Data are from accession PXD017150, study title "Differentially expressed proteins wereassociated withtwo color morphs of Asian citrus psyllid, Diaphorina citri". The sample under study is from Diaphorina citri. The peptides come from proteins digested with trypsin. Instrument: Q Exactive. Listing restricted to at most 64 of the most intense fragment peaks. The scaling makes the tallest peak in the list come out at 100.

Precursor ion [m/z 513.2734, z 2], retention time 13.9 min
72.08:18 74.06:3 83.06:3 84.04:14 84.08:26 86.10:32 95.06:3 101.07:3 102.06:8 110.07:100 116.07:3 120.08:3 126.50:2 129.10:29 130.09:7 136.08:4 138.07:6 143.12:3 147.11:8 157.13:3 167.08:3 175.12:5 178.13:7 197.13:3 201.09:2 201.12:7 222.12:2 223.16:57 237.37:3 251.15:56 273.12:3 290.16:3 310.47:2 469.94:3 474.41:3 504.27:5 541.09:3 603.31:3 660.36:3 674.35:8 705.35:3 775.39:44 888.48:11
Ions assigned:
y5	603.31
y6	674.35
y7	775.39
y8	888.48
b2	251.15
y2-NH3	273.12
a2	223.16
precursor-H2O^2+	504.27
internal AE	201.09
imm(T)	74.06
imm(E-H2O)	84.04
imm(L/I)	86.10
imm(E)	102.06
imm(H)	110.07
Assignment: HLTAIAERD - 98%
Formula: C43H72N14O15; Precursor error: +2.0 ppm; Share of listed intensity explained: 67%; Cleavages seen: 4 of 8; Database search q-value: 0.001; Protein's organism: Diaphorina citri; Neutral mass: 1024.532 Da